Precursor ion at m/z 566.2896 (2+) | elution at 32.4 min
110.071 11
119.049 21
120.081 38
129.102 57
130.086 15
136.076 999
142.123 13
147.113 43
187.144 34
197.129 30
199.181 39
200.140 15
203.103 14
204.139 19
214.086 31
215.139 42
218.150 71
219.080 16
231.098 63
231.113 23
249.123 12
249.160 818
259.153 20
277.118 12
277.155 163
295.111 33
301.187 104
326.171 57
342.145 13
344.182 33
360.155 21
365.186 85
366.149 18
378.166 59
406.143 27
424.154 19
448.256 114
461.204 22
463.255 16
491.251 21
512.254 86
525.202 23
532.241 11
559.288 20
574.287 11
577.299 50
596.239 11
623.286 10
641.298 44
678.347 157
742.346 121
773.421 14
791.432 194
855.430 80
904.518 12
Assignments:
  147.113 y(1)
  218.150 y(2)
  365.186 y(3)
  512.254 y(4)
  641.298 y(5)
  742.346 y(6)
  855.430 y(7)
  277.155 b(2)
  129.102 y(1)-H2O
  130.086 y(1)-NH3
  200.140 y(2)-H2O
  301.187 y(3)-CH4SO
  448.256 y(4)-CH4SO
  577.299 y(5)-CH4SO
  623.286 y(5)-H2O
  678.347 y(6)-CH4SO
  791.432 y(7)-CH4SO
  904.518 y(8)-CH4SO
  249.160 a(2)
  187.144 IT-CO internal
  197.129 IT-H2O internal
  203.103 TE-CO internal
  215.139 IT internal
  219.080 M[Oxidation]A internal
  231.098 TE internal
  249.123 EF-CO internal
  277.118 EF internal
  295.111 FM[Oxidation] internal
  326.171 ITE-H2O internal
  344.182 ITE internal
  360.155 TEF-H2O internal
  366.149 FM[Oxidation]A internal
  378.166 TEF internal
  406.143 EFM[Oxidation]-H2O internal
  424.154 EFM[Oxidation] internal
  491.251 ITEF internal
  525.202 TEFM[Oxidation] internal
  120.081 F immonium
  136.076 Y immonium
Rank 1: YIITEFM[Oxidation]AK - confident, 99%
Modified residues: oxidation on M7
Theoretical neutral mass: 1130.5682 Da
Error: -3.1 ppm
Protein: Tyrosine-protein kinase HCK (HCK, P08631)
Organism: Homo sapiens
Order not shown by the fragments: Y1-I2

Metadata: The sample analysed here came from Homo sapiens. Experimental condition: clinical group: histologically normal; time: adult; material: B cells; extract: basic reversed-phase peptide fractionation; method: basic reversed-phase fractionation, LTQ Orbitrap Velos; fraction: 15. The technique used to fragment the peptides was HCD.